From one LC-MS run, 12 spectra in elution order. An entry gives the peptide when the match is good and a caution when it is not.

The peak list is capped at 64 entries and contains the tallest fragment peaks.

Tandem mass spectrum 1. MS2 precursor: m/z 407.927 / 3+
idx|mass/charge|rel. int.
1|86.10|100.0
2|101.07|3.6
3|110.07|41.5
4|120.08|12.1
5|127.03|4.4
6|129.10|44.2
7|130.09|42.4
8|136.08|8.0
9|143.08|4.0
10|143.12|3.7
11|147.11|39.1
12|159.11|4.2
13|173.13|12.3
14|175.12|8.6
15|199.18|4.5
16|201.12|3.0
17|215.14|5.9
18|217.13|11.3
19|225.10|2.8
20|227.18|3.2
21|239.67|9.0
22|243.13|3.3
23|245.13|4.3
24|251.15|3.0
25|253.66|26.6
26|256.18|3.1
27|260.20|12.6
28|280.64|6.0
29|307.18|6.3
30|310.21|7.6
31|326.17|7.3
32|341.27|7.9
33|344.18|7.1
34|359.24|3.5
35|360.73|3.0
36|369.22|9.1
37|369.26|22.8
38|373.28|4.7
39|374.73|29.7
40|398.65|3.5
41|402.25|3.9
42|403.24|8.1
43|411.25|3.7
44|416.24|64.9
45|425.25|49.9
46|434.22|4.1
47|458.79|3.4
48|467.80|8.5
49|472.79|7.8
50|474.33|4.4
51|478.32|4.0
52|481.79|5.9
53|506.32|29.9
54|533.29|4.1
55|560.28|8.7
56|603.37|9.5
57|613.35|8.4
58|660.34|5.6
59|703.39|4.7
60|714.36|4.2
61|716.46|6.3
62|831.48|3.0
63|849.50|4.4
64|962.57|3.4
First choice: unknown
Neutral mass: 1220.759 Da

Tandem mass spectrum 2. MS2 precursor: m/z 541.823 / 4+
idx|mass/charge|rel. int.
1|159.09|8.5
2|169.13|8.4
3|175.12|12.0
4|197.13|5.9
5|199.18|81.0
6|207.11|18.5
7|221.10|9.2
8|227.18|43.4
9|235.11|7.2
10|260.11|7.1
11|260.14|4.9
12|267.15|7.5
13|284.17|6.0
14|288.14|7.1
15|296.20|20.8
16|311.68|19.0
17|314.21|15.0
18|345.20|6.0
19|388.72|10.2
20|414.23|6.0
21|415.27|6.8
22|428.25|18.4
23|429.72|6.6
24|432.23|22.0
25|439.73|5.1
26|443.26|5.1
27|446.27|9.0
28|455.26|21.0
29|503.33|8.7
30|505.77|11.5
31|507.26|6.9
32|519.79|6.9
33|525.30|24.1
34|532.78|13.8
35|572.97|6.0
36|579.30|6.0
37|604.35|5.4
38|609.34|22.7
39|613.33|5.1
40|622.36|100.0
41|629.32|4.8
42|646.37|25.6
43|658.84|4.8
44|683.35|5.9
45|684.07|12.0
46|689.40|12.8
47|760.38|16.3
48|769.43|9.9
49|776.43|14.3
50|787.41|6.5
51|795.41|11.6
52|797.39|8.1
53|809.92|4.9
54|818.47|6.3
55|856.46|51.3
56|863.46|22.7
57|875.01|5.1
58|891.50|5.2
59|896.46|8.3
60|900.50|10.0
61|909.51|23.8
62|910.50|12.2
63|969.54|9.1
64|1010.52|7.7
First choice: unknown
Neutral mass: 2163.263 Da

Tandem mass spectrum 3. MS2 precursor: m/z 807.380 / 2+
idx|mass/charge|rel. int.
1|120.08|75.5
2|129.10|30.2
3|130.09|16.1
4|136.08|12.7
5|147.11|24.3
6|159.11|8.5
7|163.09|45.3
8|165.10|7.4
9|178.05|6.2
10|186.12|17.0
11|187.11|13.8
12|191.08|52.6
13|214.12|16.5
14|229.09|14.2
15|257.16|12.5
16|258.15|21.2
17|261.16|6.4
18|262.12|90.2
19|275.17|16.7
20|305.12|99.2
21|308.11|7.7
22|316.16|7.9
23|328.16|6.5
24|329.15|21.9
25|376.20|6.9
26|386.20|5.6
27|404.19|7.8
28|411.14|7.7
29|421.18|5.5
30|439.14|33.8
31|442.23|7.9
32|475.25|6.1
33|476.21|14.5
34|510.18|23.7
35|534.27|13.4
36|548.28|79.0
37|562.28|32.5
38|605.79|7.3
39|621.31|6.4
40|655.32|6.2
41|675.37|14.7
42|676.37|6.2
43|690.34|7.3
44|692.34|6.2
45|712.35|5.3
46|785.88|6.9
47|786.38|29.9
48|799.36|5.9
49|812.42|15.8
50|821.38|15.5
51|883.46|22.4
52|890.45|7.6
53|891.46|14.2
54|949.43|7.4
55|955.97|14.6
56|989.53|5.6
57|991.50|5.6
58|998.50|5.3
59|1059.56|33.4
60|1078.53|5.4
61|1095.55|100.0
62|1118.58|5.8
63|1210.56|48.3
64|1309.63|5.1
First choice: unidentified
Neutral mass: 1612.745 Da

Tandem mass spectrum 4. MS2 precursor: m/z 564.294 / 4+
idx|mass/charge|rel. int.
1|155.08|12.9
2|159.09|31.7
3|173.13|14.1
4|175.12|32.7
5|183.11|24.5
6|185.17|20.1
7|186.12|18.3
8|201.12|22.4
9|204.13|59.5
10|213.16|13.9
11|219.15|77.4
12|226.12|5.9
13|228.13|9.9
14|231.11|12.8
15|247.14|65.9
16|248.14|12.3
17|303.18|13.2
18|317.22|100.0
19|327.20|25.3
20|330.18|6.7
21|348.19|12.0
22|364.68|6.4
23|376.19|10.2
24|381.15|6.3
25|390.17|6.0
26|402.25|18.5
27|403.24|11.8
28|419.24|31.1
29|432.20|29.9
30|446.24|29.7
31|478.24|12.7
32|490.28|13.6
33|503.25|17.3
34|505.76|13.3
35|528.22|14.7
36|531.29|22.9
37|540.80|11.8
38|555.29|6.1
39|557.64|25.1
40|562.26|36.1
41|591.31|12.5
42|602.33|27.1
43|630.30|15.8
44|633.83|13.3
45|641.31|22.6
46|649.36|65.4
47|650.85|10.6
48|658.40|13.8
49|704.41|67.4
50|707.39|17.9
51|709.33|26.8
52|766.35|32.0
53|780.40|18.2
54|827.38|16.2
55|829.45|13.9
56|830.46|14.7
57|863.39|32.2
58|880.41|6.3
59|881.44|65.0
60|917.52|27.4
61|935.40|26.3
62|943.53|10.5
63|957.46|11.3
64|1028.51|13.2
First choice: unassigned
Neutral mass: 2253.147 Da

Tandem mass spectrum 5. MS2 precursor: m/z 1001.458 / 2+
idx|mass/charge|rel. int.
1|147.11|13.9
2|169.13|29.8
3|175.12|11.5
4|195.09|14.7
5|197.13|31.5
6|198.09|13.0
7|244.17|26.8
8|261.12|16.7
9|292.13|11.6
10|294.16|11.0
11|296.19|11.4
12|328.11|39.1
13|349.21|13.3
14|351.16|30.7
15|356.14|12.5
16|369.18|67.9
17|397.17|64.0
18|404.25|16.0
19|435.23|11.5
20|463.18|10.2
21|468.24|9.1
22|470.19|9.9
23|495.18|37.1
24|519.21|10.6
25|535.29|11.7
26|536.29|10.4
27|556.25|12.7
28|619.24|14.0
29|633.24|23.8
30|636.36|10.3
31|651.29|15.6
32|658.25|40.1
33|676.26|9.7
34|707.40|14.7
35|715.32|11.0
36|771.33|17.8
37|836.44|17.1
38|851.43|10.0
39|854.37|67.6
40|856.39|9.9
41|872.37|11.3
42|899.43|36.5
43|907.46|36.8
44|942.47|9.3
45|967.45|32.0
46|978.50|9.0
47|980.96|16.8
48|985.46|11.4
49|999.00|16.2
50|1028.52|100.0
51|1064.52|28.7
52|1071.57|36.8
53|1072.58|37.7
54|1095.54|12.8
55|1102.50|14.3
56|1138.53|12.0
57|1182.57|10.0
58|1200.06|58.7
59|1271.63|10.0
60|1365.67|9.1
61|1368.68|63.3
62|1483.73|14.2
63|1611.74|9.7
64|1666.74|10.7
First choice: not identified
Neutral mass: 2000.901 Da

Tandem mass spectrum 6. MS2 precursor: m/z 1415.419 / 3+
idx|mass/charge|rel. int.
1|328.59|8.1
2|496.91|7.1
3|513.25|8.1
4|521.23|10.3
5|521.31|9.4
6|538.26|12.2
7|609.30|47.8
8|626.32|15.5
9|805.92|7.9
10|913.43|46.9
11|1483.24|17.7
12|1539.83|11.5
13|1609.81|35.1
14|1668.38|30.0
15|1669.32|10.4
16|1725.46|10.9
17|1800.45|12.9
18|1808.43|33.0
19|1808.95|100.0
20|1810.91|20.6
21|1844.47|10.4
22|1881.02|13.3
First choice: no reliable match
Neutral mass: 4243.235 Da

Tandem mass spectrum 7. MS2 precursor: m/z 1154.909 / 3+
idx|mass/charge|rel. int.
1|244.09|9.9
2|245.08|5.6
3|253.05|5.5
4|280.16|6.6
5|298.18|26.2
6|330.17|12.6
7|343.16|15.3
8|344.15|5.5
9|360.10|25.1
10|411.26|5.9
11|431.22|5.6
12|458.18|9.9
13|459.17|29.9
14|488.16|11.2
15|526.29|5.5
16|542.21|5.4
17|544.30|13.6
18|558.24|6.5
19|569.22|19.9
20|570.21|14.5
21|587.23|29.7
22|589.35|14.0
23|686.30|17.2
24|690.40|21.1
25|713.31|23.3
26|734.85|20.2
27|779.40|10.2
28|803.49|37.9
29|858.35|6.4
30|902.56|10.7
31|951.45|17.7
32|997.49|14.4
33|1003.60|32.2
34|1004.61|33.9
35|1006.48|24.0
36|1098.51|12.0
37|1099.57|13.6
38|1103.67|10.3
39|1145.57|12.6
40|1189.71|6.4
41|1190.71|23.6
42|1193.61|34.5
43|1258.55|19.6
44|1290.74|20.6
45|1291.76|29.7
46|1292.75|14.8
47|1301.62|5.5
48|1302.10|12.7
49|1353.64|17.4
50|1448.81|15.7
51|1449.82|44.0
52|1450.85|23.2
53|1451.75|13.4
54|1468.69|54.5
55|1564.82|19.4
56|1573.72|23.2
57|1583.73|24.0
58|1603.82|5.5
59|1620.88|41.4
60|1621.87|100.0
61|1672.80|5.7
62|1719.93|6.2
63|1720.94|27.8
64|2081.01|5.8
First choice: none found
Neutral mass: 3461.705 Da
Some peaks fit a peptide that may have been co-isolated: VQDDEVGDGTTSVTVLTSELLK (2+, m/z 1153.59): b3 343.16, b4 458.18, b5 587.23, y5 589.35, b6 686.30, y6 690.40, y7 803.49, b8 858.35, y8 902.56, y9 1003.60, y11 1189.71, y17 1719.93

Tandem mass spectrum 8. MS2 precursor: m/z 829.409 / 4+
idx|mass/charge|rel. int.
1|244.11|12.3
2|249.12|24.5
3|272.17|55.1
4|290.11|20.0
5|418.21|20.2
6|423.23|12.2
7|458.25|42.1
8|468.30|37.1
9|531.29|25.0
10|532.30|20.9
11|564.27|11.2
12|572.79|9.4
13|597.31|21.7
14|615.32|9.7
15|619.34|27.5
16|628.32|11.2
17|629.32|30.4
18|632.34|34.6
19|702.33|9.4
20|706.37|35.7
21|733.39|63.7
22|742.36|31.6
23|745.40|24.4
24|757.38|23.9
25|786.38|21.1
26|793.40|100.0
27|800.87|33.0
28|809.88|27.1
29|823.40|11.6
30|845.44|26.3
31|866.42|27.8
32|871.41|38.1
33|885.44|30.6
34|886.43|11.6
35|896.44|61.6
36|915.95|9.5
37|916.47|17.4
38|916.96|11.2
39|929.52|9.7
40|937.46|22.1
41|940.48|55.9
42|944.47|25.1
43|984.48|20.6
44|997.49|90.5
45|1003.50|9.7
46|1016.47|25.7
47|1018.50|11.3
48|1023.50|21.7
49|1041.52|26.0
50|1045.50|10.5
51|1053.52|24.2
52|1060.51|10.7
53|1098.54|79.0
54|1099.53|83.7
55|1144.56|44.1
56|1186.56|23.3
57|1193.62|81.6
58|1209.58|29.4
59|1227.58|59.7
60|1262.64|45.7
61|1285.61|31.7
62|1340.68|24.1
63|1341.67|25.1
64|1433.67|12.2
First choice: none found
Neutral mass: 3313.607 Da

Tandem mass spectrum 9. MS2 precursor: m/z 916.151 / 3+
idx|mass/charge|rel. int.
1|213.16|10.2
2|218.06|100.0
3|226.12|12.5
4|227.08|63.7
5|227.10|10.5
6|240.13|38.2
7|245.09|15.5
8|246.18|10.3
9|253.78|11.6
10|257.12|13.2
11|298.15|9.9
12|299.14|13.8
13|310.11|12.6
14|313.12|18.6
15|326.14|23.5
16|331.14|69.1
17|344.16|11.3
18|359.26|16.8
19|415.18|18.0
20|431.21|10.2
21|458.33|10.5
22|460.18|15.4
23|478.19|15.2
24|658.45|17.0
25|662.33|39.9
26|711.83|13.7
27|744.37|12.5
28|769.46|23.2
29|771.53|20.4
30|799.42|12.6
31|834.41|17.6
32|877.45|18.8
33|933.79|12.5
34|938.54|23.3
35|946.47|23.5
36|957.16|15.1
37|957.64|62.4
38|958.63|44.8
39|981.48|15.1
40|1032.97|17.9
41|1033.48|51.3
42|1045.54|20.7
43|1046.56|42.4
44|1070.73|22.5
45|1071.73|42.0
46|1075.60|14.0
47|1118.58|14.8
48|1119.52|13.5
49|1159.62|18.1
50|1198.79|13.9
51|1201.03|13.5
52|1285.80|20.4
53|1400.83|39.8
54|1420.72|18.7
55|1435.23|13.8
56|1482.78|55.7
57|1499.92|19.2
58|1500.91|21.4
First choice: no peptide assigned
Neutral mass: 2745.431 Da

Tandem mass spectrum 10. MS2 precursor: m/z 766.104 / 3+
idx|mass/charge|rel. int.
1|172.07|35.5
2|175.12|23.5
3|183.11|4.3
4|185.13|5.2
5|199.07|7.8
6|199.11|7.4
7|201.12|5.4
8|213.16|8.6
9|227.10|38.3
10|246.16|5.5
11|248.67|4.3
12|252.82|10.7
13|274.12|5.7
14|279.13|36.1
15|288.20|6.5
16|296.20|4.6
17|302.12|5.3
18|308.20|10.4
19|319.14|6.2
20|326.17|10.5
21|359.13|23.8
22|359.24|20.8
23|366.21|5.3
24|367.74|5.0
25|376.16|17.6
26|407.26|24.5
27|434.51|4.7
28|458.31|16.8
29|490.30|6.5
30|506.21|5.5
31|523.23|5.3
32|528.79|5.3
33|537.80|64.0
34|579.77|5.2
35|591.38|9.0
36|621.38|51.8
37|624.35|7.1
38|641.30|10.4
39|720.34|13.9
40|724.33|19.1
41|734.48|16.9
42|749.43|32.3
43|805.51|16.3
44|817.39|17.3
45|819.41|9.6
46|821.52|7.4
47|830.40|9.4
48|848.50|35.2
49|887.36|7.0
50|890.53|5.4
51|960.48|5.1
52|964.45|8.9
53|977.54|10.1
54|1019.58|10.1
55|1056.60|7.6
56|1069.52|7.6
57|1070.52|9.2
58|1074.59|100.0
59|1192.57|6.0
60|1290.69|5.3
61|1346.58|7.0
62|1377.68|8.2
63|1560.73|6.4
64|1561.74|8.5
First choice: not identified
Neutral mass: 2295.290 Da

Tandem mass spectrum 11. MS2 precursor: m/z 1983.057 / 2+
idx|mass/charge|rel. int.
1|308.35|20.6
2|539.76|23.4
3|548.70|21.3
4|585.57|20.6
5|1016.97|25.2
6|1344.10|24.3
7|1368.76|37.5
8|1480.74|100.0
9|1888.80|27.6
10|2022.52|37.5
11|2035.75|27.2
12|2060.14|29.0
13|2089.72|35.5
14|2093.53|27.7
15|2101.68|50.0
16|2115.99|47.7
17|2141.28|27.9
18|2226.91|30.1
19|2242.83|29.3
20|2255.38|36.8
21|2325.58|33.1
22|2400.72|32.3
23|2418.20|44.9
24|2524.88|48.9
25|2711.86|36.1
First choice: not identified
Neutral mass: 3964.099 Da

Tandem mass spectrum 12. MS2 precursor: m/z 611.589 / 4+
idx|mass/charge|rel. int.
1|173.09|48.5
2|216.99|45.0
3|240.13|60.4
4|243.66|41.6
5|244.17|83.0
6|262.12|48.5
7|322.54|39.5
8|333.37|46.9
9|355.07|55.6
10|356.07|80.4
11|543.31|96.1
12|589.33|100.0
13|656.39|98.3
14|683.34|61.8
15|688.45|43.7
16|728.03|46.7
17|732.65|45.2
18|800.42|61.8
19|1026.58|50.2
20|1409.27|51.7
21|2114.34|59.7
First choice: no reliable match
Neutral mass: 2442.327 Da

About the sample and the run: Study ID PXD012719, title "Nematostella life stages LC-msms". This one is from Nematostella vectensis. Proteolysis was carried out with trypsin. How were the spectra acquired? On Q Exactive, using HCD.